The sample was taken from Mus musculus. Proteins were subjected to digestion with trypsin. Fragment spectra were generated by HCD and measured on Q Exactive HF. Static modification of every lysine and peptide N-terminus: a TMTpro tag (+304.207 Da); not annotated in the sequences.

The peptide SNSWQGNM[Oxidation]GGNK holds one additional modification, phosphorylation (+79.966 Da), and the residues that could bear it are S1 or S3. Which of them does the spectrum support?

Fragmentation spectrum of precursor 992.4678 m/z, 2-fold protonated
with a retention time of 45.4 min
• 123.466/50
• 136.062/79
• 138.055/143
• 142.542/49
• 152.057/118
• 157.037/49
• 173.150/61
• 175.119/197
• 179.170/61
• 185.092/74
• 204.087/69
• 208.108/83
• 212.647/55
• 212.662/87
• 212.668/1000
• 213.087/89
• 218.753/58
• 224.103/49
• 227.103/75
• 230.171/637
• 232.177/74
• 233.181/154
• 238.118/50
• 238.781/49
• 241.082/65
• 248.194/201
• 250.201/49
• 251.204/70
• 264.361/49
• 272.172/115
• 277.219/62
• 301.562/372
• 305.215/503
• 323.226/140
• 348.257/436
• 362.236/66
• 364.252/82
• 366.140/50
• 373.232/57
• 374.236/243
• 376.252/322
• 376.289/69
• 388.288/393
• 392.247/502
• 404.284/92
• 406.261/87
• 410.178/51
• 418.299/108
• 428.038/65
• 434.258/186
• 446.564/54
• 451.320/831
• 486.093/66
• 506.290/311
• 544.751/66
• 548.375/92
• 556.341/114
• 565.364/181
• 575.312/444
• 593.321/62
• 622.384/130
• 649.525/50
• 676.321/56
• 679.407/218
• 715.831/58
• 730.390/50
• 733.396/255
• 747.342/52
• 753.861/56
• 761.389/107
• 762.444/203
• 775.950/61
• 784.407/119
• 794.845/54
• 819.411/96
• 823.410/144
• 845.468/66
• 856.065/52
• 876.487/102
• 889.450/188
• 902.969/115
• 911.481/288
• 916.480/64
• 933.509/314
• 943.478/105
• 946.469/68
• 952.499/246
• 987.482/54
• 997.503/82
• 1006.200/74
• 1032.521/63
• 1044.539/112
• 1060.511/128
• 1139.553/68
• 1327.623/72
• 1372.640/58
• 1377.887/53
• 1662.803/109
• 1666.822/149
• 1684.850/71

Evidence: b1 at 392.247 and b2 at 506.290. Fits S3. Does not fit S1. So it is S3: SNS[Phospho]WQGNM[Oxidation]GGNK.

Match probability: 99%
Marked peaks: 451.320 [y1] | 565.364 [y2] | 622.384 [y3] | 679.407 [y4] | 997.503 [y7] | 392.247 [b1] | 506.290 [b2] | 762.444 [y5-CH4SO] | 876.487 [y6-CH4SO] | 933.509 [y7-CH4SO] | 575.312 [b3-H3PO4] | 761.389 [b4-H3PO4] | 889.450 [b5-H3PO4] | 946.469 [b6-H3PO4] | 1060.511 [b7-H3PO4] | 364.252 [a1] | 943.478 [p-H3PO4 2+] | 305.215 [tag ion]